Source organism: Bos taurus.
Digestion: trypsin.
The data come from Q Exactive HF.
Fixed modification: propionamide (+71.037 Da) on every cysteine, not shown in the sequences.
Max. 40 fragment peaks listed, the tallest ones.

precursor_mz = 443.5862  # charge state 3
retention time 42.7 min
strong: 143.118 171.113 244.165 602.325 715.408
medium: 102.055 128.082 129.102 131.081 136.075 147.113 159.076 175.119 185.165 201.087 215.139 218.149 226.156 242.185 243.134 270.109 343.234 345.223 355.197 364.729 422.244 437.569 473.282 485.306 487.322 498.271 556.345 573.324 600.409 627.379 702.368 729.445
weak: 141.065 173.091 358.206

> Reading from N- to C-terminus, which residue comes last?
Lysine, symbol K.

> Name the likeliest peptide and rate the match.
KLTAAAAESLEPK [confident, 99%]

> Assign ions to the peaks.
imm(E) at 102.055 | y1-H2O at 129.102 | y1 at 147.113 | y2-H2O at 226.156 | b2 at 242.185 | y2 at 244.165 | b3 at 343.234 | y3-H2O at 355.197 | b5 at 485.306 | b6 at 556.345 | y5 at 573.324 | b7 at 627.379 | y6 at 702.368

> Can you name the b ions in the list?
b2, b3, b5, b6 and b7.

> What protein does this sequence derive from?
Protein phosphatase inhibitor 2 (PPP1R2, Q3SZX2), residues 103 to 115.

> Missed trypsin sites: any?
Yes, 1; the enzyme did not cut after K1.

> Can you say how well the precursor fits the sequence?
The error is +1.5 ppm relative to the theoretical m/z of 443.5855.